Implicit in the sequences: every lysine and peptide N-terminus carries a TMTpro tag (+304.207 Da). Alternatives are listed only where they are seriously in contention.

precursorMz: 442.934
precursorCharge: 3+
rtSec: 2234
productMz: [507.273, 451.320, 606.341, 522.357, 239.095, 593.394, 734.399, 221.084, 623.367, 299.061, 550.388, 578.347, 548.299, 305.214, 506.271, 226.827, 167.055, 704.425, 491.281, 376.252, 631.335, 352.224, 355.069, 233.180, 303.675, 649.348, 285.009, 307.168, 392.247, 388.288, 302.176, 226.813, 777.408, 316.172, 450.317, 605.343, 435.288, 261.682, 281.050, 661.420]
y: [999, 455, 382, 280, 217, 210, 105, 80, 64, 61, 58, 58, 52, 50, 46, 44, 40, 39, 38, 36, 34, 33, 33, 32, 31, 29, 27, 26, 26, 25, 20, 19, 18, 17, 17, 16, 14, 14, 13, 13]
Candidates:
  SDVQAAK: 99%
Modified residues: only the fixed ones
Molecular formula: C45[13C]14H101N11[15N]4O18
Calculated mass: 1325.7800 Da
Explained intensity: 69%
Cleavages seen: 6 of 6
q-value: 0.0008
Order not fixed by the main ion series: none
Peak assignments: 261.682 is y2^2; 305.214 is intact tag; 392.247 is b1; 451.320 is y1; 507.273 is b2; 522.357 is y2; 578.347 is a3; 593.394 is y3; 606.341 is b3; 704.425 is y4-NH3; 734.399 is b4

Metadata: Digested with trypsin. The measurements were made on Orbitrap Fusion Lumos.